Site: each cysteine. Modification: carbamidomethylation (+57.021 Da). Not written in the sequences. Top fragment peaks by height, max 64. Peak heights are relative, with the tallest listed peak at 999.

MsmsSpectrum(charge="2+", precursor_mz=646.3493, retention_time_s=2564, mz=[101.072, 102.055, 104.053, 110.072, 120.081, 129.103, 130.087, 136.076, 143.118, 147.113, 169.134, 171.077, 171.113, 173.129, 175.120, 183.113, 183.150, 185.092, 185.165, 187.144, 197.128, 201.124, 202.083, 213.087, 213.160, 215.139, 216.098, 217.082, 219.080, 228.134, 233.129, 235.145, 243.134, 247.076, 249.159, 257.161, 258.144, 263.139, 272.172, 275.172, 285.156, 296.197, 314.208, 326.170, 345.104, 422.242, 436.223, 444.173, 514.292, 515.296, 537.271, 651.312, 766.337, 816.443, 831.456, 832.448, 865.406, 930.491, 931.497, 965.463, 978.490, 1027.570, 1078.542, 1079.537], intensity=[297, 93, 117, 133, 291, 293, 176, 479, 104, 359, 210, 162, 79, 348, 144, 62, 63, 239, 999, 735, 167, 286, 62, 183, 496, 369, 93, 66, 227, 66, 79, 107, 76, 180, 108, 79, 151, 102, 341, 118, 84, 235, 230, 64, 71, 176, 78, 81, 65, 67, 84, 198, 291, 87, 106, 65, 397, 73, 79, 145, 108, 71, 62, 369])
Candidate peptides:
#1 LVTLVDNDFQK [99%]
Formula: C58H94N14O19 | Monoisotopic mass: 1290.6820 Da | Precursor error: +1.6 ppm | Bond coverage: 9 of 10 | Precursor neutral mass: 1290.684 Da | Residues the ladder does not order: L1-V2
Assigned peaks: a2 = 185.165, b2 = 213.160, y7 = 865.406, y9 = 1079.537, y1 = 147.113, imm. Q = 101.072, y1-H2O = 129.103, imm. F = 120.081, y6 = 766.337, b3-H2O = 296.197, b3 = 314.208, y5 = 651.312, y3 = 422.242, y1-NH3 = 130.087, y2-NH3 = 258.144, y2 = 275.172, y8 = 978.490, y4 = 537.271, internal VDND = 444.173, y2-H2O = 257.161, internal DND = 345.104

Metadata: Protease: trypsin. For these spectra the fragmentation method was HCD.